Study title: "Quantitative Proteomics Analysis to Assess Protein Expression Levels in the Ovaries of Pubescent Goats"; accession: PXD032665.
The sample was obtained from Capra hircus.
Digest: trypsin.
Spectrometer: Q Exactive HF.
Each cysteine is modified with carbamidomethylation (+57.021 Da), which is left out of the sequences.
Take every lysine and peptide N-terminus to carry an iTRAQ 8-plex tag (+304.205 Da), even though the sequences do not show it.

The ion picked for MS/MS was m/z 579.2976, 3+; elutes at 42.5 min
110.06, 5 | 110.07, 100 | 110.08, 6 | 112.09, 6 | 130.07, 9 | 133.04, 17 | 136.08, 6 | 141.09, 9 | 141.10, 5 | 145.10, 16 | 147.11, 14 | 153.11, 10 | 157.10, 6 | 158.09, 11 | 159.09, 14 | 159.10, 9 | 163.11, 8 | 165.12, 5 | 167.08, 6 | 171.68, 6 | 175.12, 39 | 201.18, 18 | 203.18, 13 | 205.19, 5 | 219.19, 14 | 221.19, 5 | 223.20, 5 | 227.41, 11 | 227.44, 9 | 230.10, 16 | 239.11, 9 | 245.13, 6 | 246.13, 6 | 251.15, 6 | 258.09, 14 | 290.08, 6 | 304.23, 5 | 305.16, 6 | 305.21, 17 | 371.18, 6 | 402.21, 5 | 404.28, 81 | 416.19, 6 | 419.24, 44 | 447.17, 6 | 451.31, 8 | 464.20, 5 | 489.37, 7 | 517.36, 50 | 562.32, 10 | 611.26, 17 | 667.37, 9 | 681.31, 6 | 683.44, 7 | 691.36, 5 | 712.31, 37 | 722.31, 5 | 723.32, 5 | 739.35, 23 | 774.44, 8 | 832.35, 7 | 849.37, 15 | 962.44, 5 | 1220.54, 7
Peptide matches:
- VLPCLHTFCER: 0.99
Error: -8.2 ppm
Share of listed intensity explained: 55%
Backbone bonds with an ion: 8 of 10
Observed mass: 1734.871 Da
Order not fixed by the main ion series: P3-C4, C9-E10
Labelled peaks: imm H = 110.07, b1 = 404.28, b2 = 517.36, y1 = 175.12, y5 = 712.31, imm C(cam) = 133.04, y4 = 611.26, PC-CO internal = 230.10, y6 = 849.37, PC internal = 258.09, y1-NH3 = 158.09, HT internal = 239.11, b4 = 774.44, y6-NH3 = 832.35, a2 = 489.37, LH internal = 251.15, imm R-NH3 = 112.09, CE internal = 290.08, y3-NH3 = 447.17, y6-H2O 2+ = 416.19, LPC internal = 371.18, y7 = 962.44, y3 = 464.20